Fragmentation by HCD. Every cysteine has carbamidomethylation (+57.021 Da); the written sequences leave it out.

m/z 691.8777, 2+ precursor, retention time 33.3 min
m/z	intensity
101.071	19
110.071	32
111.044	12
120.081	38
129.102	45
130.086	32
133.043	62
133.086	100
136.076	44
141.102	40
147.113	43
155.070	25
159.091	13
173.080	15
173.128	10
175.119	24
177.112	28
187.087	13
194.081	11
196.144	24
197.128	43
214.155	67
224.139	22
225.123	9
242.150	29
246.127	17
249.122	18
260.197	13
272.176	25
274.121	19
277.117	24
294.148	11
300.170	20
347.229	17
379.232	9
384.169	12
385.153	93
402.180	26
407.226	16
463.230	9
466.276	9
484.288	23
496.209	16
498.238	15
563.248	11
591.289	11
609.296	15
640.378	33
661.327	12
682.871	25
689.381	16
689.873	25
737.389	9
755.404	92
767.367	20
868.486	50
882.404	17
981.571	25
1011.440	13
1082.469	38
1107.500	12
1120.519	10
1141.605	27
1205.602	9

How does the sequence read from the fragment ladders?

From precursor m/z 691.8777 and charge 2+, the neutral mass comes to 1381.741 Da.

y series (read from the C-terminus; start 19.018, water plus a proton):
y1 147.113: +128.095 = K
y2 260.197: +113.084 = L/I
y3 347.229: +87.032 = S
y4 484.288: +137.059 = H
y 640.378: +156.090 = tentatively R, or G + V, order unknown
y 755.404: +115.026 = tentatively D
y 868.486: +113.082 = L/I
y 981.571: +113.085 = L/I
y 1141.605: +160.034 = C(+57.02)
Gap between the last y ion and the whole peptide (MH+): 241.14 = tentatively L/I + Q, order unknown

For the b series, read from the N-terminus and start from a proton (1.007):
b2 242.150: +241.143 = tentatively L/I + Q, order unknown
b3 402.180: +160.030 = C(+57.02)

Reading, N- to C-terminus: [gap 241.143]CLL[gap 115.026][gap 156.090]HSLK (unresolved stretches are given as masses). Each L may be isoleucine.

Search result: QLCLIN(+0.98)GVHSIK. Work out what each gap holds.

QL weighs 241.143, for the gap of 241.143.
N(+0.98) weighs 115.027, for the gap of 115.026.
GV weighs 156.090, for the gap of 156.090.
Calculated mass 1381.739 Da; observed 1381.741 Da.

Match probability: 99%
Peak identities:
101.071 a(1)
110.071 immonium H
129.102 y(1)-H2O
130.086 y(1)-NH3
133.043 immonium C(cam)
147.113 y(1)
214.155 a(2)
224.139 b(2)-H2O
225.123 b(2)-NH3
242.150 b(2)
246.127 internal-LC-CO
260.197 y(2)
274.121 internal-LC
347.229 y(3)
384.169 b(3)-H2O
385.153 b(3)-NH3
402.180 b(3)
466.276 y(4)-H2O
484.288 y(4)
498.238 b(4)-NH3
640.378 y(6)
682.871 precursor-H2O++
737.389 y(7)-H2O
755.404 y(7)
868.486 y(8)
981.571 y(9)
1141.605 y(10)